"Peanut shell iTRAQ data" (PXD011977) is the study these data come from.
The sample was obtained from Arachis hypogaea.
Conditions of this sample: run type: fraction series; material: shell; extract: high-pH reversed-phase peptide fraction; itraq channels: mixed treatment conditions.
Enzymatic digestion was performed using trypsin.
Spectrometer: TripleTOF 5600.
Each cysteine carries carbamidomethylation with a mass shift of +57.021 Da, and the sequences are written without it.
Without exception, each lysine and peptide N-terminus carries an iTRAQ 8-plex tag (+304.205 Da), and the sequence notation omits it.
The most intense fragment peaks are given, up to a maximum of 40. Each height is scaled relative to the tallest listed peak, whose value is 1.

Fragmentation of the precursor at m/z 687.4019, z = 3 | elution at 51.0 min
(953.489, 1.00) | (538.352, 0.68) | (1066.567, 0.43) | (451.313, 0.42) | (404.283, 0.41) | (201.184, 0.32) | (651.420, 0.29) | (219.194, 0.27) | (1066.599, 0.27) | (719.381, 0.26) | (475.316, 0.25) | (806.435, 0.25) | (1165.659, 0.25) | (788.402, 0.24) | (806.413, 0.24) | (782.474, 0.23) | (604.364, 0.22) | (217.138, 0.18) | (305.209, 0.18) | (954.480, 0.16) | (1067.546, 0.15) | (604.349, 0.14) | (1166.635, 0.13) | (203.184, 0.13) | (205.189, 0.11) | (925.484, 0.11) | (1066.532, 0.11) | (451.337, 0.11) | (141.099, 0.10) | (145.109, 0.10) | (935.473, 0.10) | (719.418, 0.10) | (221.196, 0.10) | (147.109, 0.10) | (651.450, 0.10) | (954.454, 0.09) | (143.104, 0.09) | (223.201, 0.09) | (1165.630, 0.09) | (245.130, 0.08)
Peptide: VAEN[Deamidated]SFIVIMLSK [near certain, 99%]
Modifications: deamidation on N4; Backbone bonds with an ion: 11 of 12; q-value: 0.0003; Precursor neutral mass: 2059.184 Da
Ion assignments:
mz,ion
217.14,int(IM-CO)
245.13,int(IM)
305.21,whole tag
404.28,b1
451.31,y1
475.32,b2
538.35,y2
604.36,b3
719.38,b4
782.47,y4
788.40,b5-H2O
806.41,b5
925.48,a6
935.47,b6-H2O
953.49,b6
1066.57,b7
1165.63,b8